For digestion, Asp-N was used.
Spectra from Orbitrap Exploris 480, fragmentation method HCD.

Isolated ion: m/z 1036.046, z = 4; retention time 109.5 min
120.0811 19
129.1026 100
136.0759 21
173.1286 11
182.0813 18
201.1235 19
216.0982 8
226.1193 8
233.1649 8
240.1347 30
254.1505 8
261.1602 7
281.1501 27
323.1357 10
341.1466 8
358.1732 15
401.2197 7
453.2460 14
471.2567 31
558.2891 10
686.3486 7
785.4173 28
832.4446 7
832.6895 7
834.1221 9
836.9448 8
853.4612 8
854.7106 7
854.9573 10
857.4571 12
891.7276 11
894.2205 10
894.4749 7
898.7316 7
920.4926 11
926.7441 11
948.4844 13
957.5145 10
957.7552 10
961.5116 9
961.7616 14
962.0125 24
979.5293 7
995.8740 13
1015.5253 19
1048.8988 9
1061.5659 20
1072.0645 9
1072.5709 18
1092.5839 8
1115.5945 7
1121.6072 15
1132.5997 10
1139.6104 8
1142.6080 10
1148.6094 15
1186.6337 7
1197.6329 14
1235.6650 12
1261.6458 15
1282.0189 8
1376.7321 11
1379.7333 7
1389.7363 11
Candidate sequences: {"DNKLSQVYIAEKPLSIDDIVKEGSNKVGTNSVFLGTVY": "90%"}
PTMs: none
Formula: C185H298N46O61
Monoisotopic mass: 4140.1631 Da
Backbone bonds with an ion: 15 of 37
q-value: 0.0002
Neutral mass: 4140.155 Da
Residues the ladder does not order: D1-K3, P13-D18, K21-T36
Ions assigned: 120.0811: Imm-F | 136.0759: Imm-Y | 182.0813: y1 | 281.1501: y2 | 341.1466: b3-NH3 | 358.1732: b3 | 453.2460: b4-H2O | 471.2567: b4 | 558.2891: b5 | 686.3486: b6 | 785.4173: b7 | 948.4844: b8 | 1015.5253: b18++ | 1061.5659: b9 | 1072.0645: b19++ | 1072.5709: b19++ M+1 | 1121.6072: b20++ | 1132.5997: b10 | 1261.6458: b11 | 1376.7321: y26++ | 1389.7363: b12